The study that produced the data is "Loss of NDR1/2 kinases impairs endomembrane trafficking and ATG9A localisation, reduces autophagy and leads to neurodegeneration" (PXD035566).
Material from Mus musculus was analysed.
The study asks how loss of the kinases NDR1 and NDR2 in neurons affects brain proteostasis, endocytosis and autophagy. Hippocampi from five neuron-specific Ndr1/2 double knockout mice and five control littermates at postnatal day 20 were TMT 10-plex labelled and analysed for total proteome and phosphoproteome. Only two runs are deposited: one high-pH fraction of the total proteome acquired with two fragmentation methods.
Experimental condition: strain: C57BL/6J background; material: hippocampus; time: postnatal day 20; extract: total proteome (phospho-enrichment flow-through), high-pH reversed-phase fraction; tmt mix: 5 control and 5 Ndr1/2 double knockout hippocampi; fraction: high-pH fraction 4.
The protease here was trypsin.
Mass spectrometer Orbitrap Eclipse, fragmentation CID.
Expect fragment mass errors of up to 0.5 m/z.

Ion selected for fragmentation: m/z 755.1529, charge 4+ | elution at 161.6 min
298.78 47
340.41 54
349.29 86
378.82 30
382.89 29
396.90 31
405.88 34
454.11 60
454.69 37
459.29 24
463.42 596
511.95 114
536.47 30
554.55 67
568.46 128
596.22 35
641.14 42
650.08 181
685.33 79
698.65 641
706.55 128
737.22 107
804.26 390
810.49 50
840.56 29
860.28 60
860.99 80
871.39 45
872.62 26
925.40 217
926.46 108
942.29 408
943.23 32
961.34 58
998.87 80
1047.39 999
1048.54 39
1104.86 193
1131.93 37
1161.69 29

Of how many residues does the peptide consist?
Number of residues: 24.

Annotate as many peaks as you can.
y18++ at 1047.39; y18+++ at 698.65; b6++ at 463.42; y16++ at 942.29; y14++ or b12++ at 804.26; b6 at 925.40; y19++ at 1104.86; b9++ at 650.08; b8++ or a3 at 568.46; b7++ at 511.95; b6 iso1 at 926.46; y19+++ at 737.22; b4++ at 349.29; y17++ at 998.87; y5 at 685.33; b15++ at 961.34; b5 at 810.49; b3++ at 298.78; y7 at 871.39; b18++ at 1131.93; b3 at 596.22; b5++ at 405.88; y14+++ at 536.47; y6++ at 378.82; y3 at 459.29

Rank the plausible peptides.
* (tmt)-NHDTLDPIYLPVALELLDAPEHFR | 99%